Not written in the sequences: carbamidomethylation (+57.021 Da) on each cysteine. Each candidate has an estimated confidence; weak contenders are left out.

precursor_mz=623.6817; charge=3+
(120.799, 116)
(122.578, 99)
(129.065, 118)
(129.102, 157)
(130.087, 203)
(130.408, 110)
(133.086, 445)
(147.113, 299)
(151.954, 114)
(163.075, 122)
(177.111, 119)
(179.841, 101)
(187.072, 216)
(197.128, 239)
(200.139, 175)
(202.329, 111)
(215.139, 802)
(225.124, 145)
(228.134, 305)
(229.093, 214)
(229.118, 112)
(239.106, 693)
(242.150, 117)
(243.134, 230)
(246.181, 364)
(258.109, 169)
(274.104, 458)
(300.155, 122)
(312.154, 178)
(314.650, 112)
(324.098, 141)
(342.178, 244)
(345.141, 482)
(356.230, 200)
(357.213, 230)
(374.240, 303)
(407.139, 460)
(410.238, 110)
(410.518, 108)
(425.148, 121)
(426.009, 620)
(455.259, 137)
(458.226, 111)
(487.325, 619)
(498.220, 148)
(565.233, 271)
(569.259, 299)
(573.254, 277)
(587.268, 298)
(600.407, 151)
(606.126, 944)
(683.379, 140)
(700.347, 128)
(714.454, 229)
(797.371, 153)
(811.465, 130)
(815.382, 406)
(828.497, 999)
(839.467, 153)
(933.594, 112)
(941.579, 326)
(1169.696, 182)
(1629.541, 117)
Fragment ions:
* 129.102 = y1-H2O
* 130.087 = y1-NH3
* 147.113 = y1
* 187.072 = GE internal
* 200.139 = IN-CO internal
* 215.139 = a2
* 225.124 = b2-H2O
* 228.134 = IN internal
* 229.093 = NN internal
* 229.118 = ID internal
* 242.150 = LQ internal
* 243.134 = b2
* 246.181 = y2
* 258.109 = GEA internal
* 274.104 = SGE internal
* 300.155 = AID internal
* 312.154 = b3-H2O
* 342.178 = INN internal
* 345.141 = SGEA internal
* 356.230 = y3-H2O
* 357.213 = y3-NH3
* 374.240 = y3
* 455.259 = LINN internal
* 487.325 = y4
* 498.220 = b5-H2O
* 569.259 = b6-H2O
* 587.268 = b6
* 600.407 = y5
* 700.347 = b7
* 714.454 = y6
* 797.371 = b8-H2O
* 811.465 = y7-NH3
* 815.382 = b8
* 828.497 = y7
* 941.579 = y8
* 1169.696 = y10
ID: EISGEAIDLINNLLQVK
Posterior probability: 99%
Modified residues: none | Elemental formula: C82H141N21O28 | Precursor mass error: -1.2 ppm | Bond coverage: 12 of 16 | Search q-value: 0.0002 | Protein match: Serine/threonine-protein kinase D3 (PRKD3, O94806) | Position in protein: 800-816 | Protein's organism: Homo sapiens | Order taken from the database: E1-I2, S3-A6

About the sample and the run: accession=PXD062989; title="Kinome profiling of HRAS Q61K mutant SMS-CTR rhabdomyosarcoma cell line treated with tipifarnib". Organism(s): Homo sapiens. Sample conditions: strain: SMS-CTR; material: rhabdomyosarcoma cell line; genotype: HRAS Q61K mutant; extract: multiplexed kinase inhibitor bead enrichment. Enzymatic digestion was performed using trypsin. Spectra were acquired by HCD fragmentation; the instrument was Q Exactive HF.